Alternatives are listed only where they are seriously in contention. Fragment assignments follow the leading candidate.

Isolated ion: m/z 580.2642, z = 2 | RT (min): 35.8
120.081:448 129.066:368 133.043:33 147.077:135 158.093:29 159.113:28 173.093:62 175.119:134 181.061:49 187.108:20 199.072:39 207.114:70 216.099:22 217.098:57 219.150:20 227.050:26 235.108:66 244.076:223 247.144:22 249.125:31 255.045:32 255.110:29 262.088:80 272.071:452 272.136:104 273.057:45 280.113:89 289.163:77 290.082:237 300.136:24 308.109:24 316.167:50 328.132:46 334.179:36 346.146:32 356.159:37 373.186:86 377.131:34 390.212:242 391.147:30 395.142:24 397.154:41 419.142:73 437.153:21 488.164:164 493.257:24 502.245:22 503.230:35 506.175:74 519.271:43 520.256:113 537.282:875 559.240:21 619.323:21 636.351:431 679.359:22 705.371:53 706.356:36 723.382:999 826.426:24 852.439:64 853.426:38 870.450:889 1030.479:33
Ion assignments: 723.38 (y6), 870.45 (y7), 537.28 (y4), 272.07 (b2-H2O), 120.08 (F immonium), 636.35 (y5), 390.21 (y3), 290.08 (b2), 175.12 (y1), 520.26 (y4-NH3), 272.14 (y2-NH3), 280.11 (internal C(+57.02)F-CO), 373.19 (y3-NH3), 262.09 (a2), 289.16 (y2), 506.18 (b4-H2O), 419.14 (b3-H2O), 207.11 (internal FS-CO), 235.11 (internal FS), 852.44 (y7-H2O), 217.10 (internal FS-H2O), 705.37 (y6-H2O), 316.17 (internal FSV-H2O), 519.27 (y4-H2O), 853.43 (y7-NH3), 334.18 (internal FSV), 706.36 (y6-NH3), 377.13 (internal C(+57.02)FS-H2O), 1030.48 (y8), 133.04 (C(cam) immonium), 249.13 (internal FT), 158.09 (y1-NH3), 159.11 (internal SV-CO), 308.11 (internal C(+57.02)F), 395.14 (internal C(+57.02)FS), 216.10 (internal TN), 247.14 (internal VF), 619.32 (y5-NH3), 437.15 (b3), 219.15 (internal VF-CO), 187.11 (internal SV)
Plausible peptides: {"EC(+57.02)FSVFTNR": 0.99}
Modifications: carbamidomethylation on C2; Theoretical neutral mass: 1158.5128 Da; Matched intensity: 80%; Cleavages seen: 8 of 8; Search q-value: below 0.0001; Measured neutral mass: 1158.514 Da; Residues whose order the peaks leave open: none

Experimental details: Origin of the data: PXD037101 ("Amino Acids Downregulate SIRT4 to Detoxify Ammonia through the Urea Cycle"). The material is from Mus musculus. Sample details: material: liver; extract: carbamyl-lysine peptide immunoenrichment. Protein cleavage by trypsin. Setup: Orbitrap Fusion Lumos, HCD.